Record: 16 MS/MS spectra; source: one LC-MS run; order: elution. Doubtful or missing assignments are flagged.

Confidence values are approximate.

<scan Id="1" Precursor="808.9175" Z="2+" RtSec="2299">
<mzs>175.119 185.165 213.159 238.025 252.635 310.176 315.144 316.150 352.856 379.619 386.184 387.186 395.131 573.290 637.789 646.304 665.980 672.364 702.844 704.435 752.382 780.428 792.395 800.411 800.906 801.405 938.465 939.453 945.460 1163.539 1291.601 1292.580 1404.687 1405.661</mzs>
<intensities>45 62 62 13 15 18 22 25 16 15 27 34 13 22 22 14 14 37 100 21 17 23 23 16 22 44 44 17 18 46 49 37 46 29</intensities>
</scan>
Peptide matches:
1) IVLQN[Ammonia-loss]GAHEVFNHR | 0.70
Neutral mass: 1615.820 Da
Peak assignments: 175.119 [y1]; 185.165 [a2]; 213.159 [b2]; 573.290 [y4]; 637.789 [y11-NH3++]; 646.304 [y11++]; 672.364 [y5]; 702.844 [y12++]; 752.382 [y13++]; 800.411 [precursor-NH3++]; 800.906 [precursor-NH3++ isotope]; 801.405 [y6]; 938.465 [y7]; 1163.539 [y10]; 1291.601 [y11]; 1404.687 [y12]

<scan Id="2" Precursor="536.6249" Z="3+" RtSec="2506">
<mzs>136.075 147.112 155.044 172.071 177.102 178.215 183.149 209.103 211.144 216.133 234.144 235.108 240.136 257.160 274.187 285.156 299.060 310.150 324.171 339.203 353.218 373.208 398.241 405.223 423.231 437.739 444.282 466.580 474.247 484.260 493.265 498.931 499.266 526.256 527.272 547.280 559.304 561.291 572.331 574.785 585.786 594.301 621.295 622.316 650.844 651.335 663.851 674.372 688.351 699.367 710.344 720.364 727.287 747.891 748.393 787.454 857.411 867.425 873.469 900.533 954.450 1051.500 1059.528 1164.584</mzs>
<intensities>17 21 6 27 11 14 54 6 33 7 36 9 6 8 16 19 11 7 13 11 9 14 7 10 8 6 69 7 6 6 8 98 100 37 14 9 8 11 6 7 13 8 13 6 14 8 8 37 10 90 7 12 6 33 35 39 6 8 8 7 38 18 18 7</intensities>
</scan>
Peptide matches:
1) IPPLQADK[Carbamidomethyl]EDPISK | 0.75
Neutral mass: 1606.853 Da
Peak assignments: 147.112 [y1]; 183.149 [a2]; 211.144 [b2]; 216.133 [y2-H2O]; 234.144 [y2]; 339.203 [internal-PLQ]; 444.282 [y4]; 466.580 [y12+++]; 498.931 [y13+++]; 499.266 [y13+++ isotope]; 559.304 [y5]; 585.786 [y10-NH3++]; 594.301 [y10++]; 622.316 [b11-H2O++]; 650.844 [y11++]; 688.351 [y6]; 699.367 [y12++]; 747.891 [y13++]; 748.393 [y13++ isotope]; 873.469 [y7]; 1059.528 [y9]; 1164.584 [b10]

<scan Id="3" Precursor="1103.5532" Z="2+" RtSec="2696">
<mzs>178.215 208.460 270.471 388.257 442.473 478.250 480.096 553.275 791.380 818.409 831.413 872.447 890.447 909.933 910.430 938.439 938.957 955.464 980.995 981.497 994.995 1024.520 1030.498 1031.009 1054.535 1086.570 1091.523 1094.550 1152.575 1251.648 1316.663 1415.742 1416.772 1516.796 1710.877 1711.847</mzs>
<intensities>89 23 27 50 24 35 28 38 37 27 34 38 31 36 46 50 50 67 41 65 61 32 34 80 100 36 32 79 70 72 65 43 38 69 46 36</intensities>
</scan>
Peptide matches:
1) TGISHGHTVYVVHD[Dehydrated]GFEGLAK | 0.75
2) TGISHGHTVYVVHDGFE[Dehydrated]GLAK | 0.10
Neutral mass: 2205.092 Da
Peak assignments under the best match: 388.257 [y4]; 553.275 [b6]; 791.380 [b8]; 818.409 [y8]; 872.447 [b9-H2O]; 890.447 [b9]; 909.933 [b17++]; 910.430 [b17++ isotope]; 938.439 [b18++]; 955.464 [y9]; 994.995 [b19++]; 1024.520 [y19++]; 1030.498 [b20++]; 1031.009 [b20++ isotope]; 1054.535 [y10]; 1094.550 [precursor-H2O++]; 1152.575 [b11]; 1251.648 [b12]; 1316.663 [y12]; 1415.742 [y13]; 1516.796 [y14]; 1710.877 [y16]

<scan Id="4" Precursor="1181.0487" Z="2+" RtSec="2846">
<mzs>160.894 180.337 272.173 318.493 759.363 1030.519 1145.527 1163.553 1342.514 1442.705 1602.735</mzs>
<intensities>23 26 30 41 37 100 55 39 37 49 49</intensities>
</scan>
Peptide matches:
1) LC[Carbamidomethyl]LKEDC[Carbamidomethyl]PSLN[Deamidated]GVHNTSYPR | 0.90
PTMs: carbamidomethylation on C2, carbamidomethylation on C7 and deamidation on N11
Neutral mass: 2360.083 Da
Peak assignments: 272.173 [y2]; 759.363 [b6]; 1030.519 [y9]; 1145.527 [y10]; 1442.705 [y13]; 1602.735 [y14]

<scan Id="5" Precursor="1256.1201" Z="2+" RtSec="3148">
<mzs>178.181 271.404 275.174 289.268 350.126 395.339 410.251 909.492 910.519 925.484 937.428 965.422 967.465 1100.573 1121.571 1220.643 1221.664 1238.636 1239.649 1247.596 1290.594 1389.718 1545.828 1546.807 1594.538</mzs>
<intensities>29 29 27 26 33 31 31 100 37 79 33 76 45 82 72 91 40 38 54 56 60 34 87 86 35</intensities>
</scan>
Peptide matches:
1) MSIASSHGGHPLDVPDHIIAYHR isolated at M+1 | 0.60
Neutral mass: 2510.226 Da (M+1 peak)
Peak assignments: 909.492 [y7]; 937.428 [a10]; 965.422 [b10]; 1121.571 [y9]; 1220.643 [y10]; 1290.594 [b13]; 1545.828 [y13]

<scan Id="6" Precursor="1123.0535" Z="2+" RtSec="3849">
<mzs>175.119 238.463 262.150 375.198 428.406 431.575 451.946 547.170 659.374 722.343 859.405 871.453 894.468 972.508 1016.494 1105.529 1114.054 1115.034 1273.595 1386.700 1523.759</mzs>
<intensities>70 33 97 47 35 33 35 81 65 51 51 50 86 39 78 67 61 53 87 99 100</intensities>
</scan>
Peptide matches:
1) NAGVVSGHHLLEC[Carbamidomethyl]PDELIER | 0.90
PTMs: carbamidomethylation on C13
Neutral mass: 2244.092 Da
Peptide ends: one end was not made by the enzyme
Peak assignments: 175.119 [y1]; 659.374 [y5]; 871.453 [y7]; 972.508 [b10]; 1114.054 [precursor-H2O++]; 1386.700 [y11]; 1523.759 [y12]

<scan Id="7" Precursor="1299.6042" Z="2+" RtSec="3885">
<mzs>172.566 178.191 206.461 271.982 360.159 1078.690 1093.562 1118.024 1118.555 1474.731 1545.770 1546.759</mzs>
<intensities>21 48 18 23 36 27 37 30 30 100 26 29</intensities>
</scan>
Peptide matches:
1) DMLYSAQDQAPSVEVTDEDTVKR isolated at M+1 | 0.60
Neutral mass: 2597.194 Da (M+1 peak)
Peak assignments: 360.159 [b3]; 1474.731 [y13]; 1545.770 [y14]

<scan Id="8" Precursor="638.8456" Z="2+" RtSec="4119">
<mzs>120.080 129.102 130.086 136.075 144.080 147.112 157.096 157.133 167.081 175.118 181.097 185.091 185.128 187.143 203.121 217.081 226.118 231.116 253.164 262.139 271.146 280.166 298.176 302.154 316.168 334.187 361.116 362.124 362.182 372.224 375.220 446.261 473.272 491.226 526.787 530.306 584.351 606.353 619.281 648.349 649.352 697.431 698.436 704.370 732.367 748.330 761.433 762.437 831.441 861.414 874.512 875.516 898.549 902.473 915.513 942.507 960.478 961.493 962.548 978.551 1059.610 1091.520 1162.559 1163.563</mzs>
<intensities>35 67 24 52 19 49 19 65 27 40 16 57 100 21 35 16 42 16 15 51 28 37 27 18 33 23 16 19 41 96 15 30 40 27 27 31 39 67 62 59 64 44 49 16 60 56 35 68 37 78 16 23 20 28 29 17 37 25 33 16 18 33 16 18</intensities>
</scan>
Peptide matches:
1) [Glu->pyro-Glu]-ELHEQLVALDK | 0.70
Neutral mass: 1275.677 Da
Peak assignments: 129.102 [y1-H2O]; 130.086 [y1-NH3]; 147.112 [y1]; 262.139 [y2]; 334.187 [a3]; 362.182 [b3]; 375.220 [y3]; 446.261 [y4]; 491.226 [b4]; 526.787 [y9++]; 619.281 [b5]; 704.370 [a6]; 732.367 [b6]; 831.441 [b7]; 902.473 [b8]; 915.513 [y8]

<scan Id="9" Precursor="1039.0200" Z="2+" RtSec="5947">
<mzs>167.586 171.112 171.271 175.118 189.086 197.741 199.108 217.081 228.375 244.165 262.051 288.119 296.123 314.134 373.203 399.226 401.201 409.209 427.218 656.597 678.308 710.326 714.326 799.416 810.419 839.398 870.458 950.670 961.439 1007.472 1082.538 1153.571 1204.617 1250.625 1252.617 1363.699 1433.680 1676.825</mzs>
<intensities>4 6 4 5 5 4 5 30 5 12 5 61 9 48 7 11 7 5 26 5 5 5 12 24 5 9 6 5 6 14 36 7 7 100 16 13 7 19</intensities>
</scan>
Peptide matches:
1) SEALPTDLPAPS[Formyl]APDLTEPK | 0.85
PTMs: formylation on S12
Neutral mass: 2076.025 Da
Peak assignments: 171.112 [internal-PT-CO]; 189.086 [a2]; 199.108 [internal-PT]; 217.081 [b2]; 244.165 [y2]; 288.119 [b3]; 296.123 [internal-PTD-H2O]; 314.134 [internal-PTD]; 373.203 [y3]; 401.201 [b4]; 427.218 [internal-LPTD]; 714.326 [b7]; 799.416 [y7]; 870.458 [y8]; 1082.538 [y10]; 1153.571 [y11]; 1250.625 [y12]; 1363.699 [y13]; 1676.825 [y16]

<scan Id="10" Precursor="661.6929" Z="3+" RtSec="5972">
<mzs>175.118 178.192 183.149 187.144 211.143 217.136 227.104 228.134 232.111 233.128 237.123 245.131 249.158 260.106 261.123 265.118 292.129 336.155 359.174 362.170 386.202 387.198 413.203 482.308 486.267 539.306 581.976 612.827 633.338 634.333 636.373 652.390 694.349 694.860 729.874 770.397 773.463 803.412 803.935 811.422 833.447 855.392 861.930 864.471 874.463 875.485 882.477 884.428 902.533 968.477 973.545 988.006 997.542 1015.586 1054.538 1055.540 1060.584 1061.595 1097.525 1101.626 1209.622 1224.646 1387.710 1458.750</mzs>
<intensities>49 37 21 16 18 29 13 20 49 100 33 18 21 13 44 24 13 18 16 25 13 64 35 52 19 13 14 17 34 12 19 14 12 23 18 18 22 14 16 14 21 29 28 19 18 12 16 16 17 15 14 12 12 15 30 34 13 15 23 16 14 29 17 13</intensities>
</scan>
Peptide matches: unknown
Neutral mass: 1982.057 Da

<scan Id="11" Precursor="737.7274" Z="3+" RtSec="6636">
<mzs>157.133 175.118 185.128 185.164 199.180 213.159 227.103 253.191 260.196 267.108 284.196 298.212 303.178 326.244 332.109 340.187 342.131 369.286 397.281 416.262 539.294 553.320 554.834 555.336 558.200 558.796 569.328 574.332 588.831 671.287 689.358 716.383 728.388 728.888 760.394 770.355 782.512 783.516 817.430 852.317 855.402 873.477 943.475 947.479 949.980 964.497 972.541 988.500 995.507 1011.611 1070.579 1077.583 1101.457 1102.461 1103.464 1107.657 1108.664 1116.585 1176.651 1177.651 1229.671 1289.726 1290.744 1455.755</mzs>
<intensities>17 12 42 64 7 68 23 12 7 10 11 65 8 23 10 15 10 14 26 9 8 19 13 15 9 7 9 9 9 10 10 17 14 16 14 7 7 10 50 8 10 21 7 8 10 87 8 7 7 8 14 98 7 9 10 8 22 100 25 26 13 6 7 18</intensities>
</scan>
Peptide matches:
1) VLIVSEDPELPYMRPPLS[Formyl]K | 0.35
Neutral mass: 2210.160 Da
Peak assignments: 185.164 [a2]; 213.159 [b2]; 227.103 [internal-PE]; 326.244 [b3]; 332.109 [internal-SED]; 340.187 [internal-PEL]; 342.131 [internal-EDP]; 558.796 [y9++]; 569.328 [y5]; 728.388 [y12++]; 728.888 [y12++ isotope]; 943.475 [y16++]; 964.497 [b9-H2O]; 1077.583 [b10-H2O]; 1116.585 [y9]; 1229.671 [y10]; 1455.755 [y12]

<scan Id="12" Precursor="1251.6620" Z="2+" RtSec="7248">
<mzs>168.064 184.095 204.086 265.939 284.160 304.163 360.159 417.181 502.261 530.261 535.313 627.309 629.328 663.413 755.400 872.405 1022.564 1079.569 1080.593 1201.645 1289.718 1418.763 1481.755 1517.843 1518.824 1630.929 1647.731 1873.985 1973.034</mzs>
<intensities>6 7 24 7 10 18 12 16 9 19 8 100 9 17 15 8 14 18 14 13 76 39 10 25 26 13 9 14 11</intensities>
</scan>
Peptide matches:
1) K[Succinyl]MGLVDQLVEPLGPGLKPPEER | 0.90
PTMs: succinylation on K1
Neutral mass: 2501.309 Da
Peak assignments: 304.163 [y2]; 360.159 [b2]; 417.181 [b3]; 530.261 [b4]; 627.309 [y5]; 629.328 [b5]; 755.400 [y6]; 872.405 [b7]; 1022.564 [y9]; 1079.569 [y10]; 1289.718 [y12]; 1418.763 [y13]; 1517.843 [y14]; 1630.929 [y15]; 1873.985 [y17]; 1973.034 [y18]

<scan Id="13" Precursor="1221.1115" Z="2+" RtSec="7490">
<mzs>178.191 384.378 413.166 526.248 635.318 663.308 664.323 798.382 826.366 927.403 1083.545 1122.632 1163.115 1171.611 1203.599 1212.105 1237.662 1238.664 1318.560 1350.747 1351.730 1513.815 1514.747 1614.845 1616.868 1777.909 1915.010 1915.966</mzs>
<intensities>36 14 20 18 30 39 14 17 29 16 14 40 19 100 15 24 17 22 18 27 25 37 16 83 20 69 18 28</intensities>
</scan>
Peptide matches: unassigned
Neutral mass: 2440.208 Da

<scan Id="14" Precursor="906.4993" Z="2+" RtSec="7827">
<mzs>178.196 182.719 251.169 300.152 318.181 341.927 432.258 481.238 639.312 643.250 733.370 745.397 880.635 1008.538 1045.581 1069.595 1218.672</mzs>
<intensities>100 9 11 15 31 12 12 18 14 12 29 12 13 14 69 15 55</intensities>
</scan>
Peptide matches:
1) FGLYLPLFKPS[Formyl]VSTSK | 0.10
2) FGLYLPLFKPSVSTS[Formyl]K | 0.10
3) FGLYLPLFKPSVS[Formyl]TSK | 0.10
Neutral mass: 1810.984 Da
Peak assignments under the best match: 318.181 [b3]; 481.238 [b4]; 733.370 [y7]; 1008.538 [y9]; 1218.672 [y11]

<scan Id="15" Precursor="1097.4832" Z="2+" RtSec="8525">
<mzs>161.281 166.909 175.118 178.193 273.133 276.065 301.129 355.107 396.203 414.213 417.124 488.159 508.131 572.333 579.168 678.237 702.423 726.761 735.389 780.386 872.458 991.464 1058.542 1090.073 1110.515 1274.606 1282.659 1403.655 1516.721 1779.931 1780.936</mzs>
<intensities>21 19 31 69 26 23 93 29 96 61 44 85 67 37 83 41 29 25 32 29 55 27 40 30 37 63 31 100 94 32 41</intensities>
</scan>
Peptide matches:
1) C[Pyro-carbamidomethyl]FGC[Carbamidomethyl]AVIEDTWHYFLHR | 0.70
Neutral mass: 2192.952 Da
Peak assignments: 175.118 [y1]; 273.133 [internal-HY-CO]; 301.129 [internal-HY]; 508.131 [b4]; 572.333 [y4]; 579.168 [b5]; 678.237 [b6]; 735.389 [y5]; 872.458 [y6]; 1058.542 [y7]; 1274.606 [y9]; 1403.655 [y10]; 1516.721 [y11]

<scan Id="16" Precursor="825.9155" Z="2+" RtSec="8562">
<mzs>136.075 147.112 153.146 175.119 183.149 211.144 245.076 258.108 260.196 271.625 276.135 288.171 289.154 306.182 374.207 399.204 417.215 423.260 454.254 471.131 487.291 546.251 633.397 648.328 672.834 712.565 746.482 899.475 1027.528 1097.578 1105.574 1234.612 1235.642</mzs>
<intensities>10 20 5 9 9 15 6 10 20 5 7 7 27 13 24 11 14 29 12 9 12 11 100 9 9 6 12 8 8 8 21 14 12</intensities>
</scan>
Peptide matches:
1) [Formyl]-LFQEDDEIPLYLK | 0.85
PTMs: formylation on the N-terminus
Neutral mass: 1649.816 Da
Peak assignments: 136.075 [immonium Y]; 147.112 [y1]; 183.149 [internal-IP-CO]; 211.144 [internal-IP]; 245.076 [internal-ED]; 258.108 [internal-QE]; 260.196 [y2]; 276.135 [internal-FQ]; 289.154 [b2]; 374.207 [internal-PLY]; 399.204 [b3-H2O]; 417.215 [b3]; 423.260 [y3]; 487.291 [internal-IPLY]; 546.251 [b4]; 633.397 [y5]; 672.834 [y11-H2O++]; 746.482 [y6]; 1105.574 [y9]; 1234.612 [y10]

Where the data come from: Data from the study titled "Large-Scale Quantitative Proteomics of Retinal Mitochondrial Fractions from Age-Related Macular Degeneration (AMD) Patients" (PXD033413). organism=Homo sapiens. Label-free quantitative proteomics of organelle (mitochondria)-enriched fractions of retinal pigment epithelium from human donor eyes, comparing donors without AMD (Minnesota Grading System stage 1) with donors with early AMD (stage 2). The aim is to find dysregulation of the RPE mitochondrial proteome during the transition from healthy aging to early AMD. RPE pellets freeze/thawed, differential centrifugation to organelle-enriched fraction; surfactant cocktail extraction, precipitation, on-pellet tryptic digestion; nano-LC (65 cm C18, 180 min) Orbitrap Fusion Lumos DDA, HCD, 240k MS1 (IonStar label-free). Experimental condition: material: retinal pigment epithelium, organelle-enriched fraction; clinical group: no AMD (Minnesota Grading System stage 1). Enzyme: trypsin. The instrument was Orbitrap Fusion Lumos.